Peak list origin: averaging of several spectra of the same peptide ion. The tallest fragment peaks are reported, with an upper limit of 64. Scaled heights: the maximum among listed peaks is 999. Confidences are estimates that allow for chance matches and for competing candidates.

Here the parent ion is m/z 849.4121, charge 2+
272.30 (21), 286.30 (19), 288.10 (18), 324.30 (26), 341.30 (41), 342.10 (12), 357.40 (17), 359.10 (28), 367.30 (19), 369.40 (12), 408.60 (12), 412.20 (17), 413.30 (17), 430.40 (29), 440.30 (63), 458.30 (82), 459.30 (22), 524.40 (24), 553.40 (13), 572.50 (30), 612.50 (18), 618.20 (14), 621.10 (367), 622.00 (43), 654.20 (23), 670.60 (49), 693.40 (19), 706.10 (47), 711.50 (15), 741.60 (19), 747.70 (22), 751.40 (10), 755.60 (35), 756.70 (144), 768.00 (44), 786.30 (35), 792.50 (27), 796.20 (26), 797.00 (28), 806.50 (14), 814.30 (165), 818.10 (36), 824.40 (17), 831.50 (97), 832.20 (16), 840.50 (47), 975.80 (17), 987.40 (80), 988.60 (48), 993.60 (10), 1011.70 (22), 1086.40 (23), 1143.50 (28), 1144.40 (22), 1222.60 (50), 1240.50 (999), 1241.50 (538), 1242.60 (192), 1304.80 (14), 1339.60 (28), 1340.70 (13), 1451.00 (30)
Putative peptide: ADTAVPGVYHYEFTK 0.99
Molecular formula: C79H112N18O24 | Calculated mass: 1696.8097 Da | From protein: Nucleoporin pom152 (pom152, O94385) | Residues: 914-928 | Order not shown by the fragments: Y9-Y11, E12-K15
Peaks accounted for: 359.10 b4, 440.30 b5-H2O, 458.30 b5, 459.30 b5 isotope, 524.40 y4, 572.50 y9^2+, 621.10 y10^2+, 706.10 y12^2+, 756.70 y13^2+, 814.30 y14^2+, 840.50 p-H2O^2+, 987.40 y7, 988.60 y7 isotope, 1086.40 y8, 1143.50 y9, 1144.40 y9 isotope, 1222.60 y10-H2O, 1240.50 y10, 1241.50 y10 isotope, 1339.60 y11, 1340.70 y11 isotope

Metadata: Sampled organism(s): Schizosaccharomyces pombe. Fragmentation method: CID. Low-resolution MS/MS; allow 0.5 m/z on fragment masses.